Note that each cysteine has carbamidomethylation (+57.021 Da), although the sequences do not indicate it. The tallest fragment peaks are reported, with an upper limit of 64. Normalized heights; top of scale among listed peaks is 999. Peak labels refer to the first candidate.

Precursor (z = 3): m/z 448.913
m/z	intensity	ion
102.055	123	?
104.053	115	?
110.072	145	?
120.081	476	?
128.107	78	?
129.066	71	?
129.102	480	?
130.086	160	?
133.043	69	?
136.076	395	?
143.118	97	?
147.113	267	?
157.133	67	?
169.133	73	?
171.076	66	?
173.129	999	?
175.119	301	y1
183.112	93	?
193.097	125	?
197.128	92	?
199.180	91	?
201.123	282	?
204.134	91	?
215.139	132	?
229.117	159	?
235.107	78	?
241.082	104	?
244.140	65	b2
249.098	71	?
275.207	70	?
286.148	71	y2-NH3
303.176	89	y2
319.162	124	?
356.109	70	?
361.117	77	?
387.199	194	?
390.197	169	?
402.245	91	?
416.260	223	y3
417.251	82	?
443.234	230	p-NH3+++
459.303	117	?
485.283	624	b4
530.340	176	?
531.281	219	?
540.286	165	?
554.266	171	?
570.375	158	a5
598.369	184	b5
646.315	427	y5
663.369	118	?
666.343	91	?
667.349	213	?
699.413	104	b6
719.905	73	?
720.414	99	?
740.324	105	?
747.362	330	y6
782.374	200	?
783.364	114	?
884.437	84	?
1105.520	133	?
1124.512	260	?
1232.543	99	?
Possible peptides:
- SRLQITDDLQR	99%
Mods: none | Molecular formula: C55H97N19O20 | Share of listed intensity explained: 25% | Species: Nematostella vectensis | Order taken from the database: S1-R2, L3-Q4

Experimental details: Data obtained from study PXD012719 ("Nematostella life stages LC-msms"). The material is from Nematostella vectensis. The protein sample was treated with trypsin for digestion. Mass spectrometer used: Q Exactive. Note that fragments of known charge are reported as if singly charged.